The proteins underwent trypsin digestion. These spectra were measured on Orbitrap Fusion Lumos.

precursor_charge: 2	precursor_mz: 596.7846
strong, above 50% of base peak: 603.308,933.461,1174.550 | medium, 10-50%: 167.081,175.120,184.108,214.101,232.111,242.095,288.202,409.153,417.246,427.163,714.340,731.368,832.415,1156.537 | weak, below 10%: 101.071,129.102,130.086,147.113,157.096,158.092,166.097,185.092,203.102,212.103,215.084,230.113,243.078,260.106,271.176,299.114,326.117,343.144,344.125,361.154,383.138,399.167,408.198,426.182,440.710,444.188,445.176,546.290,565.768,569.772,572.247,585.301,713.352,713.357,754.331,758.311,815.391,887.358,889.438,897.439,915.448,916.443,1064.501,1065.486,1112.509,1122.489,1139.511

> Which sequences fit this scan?
1. QMTTQGEELR [high, 99%]

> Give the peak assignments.
933.461: y8 | 603.308: y5 | 832.415: y7 | 731.368: y6 | 288.202: y2 | 714.340: y6-NH3 | 242.095: b2-H2O | 232.111: a2 | 175.120: y1 | 417.246: y3 | 344.125: b3-NH3 | 260.106: b2 | 1064.501: y9 | 546.290: y4 | 185.092: int TT-H2O | 887.358: b8-H2O | 243.078: b2-NH3 | 343.144: b3-H2O | 101.071: a1 | 713.357: y6-H2O | 230.113: int TQ | 361.154: b3 | 203.102: int TT | 444.188: b4-H2O | 271.176: y2-NH3 | 916.443: y8-NH3 | 445.176: b4-NH3 | 158.092: y1-NH3 | 758.311: b7-H2O | 815.391: y7-NH3 | 915.448: y8-H2O | 572.247: b5-H2O | 408.198: y7-NH3++ | 585.301: y5-H2O | 212.103: int TQ-H2O

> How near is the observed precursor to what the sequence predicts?
We calculate m/z 596.7850, so the error is -0.6 ppm.

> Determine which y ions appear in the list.
y1, y2, y3, y4, y5, y6, y7, y8 and y9.